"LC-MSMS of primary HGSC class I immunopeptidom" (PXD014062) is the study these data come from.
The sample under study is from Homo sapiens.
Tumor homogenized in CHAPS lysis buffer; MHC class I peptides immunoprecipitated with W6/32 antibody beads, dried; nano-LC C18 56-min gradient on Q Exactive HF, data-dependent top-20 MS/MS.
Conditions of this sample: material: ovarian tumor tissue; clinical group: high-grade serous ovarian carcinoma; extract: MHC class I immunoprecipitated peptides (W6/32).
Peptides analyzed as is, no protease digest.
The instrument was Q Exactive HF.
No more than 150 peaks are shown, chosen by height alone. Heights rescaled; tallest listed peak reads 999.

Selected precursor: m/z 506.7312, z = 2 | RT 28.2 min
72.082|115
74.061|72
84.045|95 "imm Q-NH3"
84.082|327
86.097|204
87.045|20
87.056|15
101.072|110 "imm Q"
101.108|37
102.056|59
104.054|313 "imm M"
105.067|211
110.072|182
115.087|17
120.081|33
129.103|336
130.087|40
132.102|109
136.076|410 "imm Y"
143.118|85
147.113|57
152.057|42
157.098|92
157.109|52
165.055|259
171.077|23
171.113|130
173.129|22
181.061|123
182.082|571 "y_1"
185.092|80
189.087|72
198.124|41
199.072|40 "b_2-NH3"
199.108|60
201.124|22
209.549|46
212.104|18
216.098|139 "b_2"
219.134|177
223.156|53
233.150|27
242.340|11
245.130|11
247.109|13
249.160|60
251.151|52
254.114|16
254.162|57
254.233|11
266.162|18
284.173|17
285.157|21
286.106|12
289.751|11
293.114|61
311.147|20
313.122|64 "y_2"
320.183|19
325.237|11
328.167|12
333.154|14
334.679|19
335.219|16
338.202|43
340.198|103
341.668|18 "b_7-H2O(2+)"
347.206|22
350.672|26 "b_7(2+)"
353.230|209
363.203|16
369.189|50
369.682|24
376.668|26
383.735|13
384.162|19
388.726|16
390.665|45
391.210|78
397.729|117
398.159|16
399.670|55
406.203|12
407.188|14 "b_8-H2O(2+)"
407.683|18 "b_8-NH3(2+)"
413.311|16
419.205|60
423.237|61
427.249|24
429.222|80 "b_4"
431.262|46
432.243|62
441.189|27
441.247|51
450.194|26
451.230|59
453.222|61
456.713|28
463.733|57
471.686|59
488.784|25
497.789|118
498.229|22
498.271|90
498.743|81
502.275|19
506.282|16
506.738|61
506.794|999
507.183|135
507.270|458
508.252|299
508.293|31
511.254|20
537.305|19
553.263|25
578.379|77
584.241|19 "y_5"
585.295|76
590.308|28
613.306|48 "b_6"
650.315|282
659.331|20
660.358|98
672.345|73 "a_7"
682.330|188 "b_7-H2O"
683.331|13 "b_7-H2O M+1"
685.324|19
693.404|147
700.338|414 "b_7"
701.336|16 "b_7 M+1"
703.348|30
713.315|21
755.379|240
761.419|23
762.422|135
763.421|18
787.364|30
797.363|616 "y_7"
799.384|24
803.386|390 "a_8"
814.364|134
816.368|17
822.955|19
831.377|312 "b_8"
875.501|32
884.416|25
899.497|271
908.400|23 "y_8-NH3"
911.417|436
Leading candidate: SQGRPSSMY - 99%
Modifications: none | Molecular formula: C41H65N13O15S | Theoretical neutral mass: 1011.4444 Da | Intensity explained: 29% | Bond coverage: 5 of 8 | Organism: Homo sapiens | Precursor neutral mass: 1011.448 Da
Likely co-fragmented peptide: RPVPKDTSL/2 at m/z 506.79, with y_1 = 132.102 | y_2 = 219.134 | b_2 = 254.162 | y_3 = 320.183 | b_3 = 353.230 | b_5 = 578.379 | y_6 = 660.358 | b_6 = 693.404